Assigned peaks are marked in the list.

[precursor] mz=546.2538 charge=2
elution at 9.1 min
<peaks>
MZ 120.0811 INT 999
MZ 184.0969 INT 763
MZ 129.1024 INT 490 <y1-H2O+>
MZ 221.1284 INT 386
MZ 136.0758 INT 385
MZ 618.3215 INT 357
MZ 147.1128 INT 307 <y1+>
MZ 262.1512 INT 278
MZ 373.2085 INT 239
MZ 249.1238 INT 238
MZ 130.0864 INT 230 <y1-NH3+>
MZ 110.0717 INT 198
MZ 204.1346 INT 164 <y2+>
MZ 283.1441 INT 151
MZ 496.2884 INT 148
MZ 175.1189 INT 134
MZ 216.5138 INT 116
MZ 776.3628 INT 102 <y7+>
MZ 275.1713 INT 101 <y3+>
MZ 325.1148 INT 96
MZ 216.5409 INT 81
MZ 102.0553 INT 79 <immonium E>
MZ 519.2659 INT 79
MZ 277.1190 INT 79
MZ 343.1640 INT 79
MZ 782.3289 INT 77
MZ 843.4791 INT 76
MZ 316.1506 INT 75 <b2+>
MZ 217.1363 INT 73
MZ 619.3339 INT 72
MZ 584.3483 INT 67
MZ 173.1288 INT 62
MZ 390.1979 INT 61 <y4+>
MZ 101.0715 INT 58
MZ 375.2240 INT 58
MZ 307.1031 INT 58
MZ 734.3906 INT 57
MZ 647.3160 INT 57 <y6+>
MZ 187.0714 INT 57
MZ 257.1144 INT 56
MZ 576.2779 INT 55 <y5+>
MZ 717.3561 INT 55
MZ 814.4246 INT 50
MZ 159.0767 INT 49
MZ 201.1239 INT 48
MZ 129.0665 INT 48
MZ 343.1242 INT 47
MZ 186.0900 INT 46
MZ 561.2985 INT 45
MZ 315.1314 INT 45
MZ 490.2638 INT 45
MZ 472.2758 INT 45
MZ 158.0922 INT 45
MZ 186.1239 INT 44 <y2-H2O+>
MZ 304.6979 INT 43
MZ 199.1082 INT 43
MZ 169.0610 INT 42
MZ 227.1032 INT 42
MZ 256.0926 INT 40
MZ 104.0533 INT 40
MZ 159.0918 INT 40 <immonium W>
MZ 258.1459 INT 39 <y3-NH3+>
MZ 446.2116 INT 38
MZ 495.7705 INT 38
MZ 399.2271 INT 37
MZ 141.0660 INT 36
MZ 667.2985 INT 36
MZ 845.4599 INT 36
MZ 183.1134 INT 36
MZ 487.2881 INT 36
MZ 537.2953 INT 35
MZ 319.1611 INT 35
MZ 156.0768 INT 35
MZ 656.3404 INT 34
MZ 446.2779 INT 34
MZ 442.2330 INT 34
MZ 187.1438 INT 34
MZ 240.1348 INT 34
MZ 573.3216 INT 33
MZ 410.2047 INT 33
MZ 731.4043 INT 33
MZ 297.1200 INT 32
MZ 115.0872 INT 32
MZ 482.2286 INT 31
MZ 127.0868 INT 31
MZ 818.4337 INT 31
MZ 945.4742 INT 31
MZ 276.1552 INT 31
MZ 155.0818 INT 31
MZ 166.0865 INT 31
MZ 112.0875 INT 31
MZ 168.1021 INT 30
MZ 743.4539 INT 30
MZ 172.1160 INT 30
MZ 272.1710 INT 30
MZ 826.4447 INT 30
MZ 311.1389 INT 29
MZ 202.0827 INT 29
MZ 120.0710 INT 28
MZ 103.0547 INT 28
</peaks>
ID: SK(+100.02)EAWDAGK - 0.90
Molecular formula: C47H70N12O18 | Theoretical neutral mass: 1090.4931 Da | Matched intensity: 19% | Bond coverage: 7 of 8 | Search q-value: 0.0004 | Protein: Acetyl-CoA acetyltransferase, mitochondrial (Acat1, Q8QZT1) | Protein positions: 219-227 | Species: Mus musculus | Precursor neutral mass: 1090.493 Da

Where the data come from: This one is from Mus musculus. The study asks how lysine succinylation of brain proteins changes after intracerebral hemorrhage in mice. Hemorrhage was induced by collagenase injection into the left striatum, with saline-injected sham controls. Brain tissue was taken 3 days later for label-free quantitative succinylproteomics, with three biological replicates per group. Proteins were cut into peptides with trypsin. Mass spectrometer: Q Exactive HF. Fragmentation method: HCD.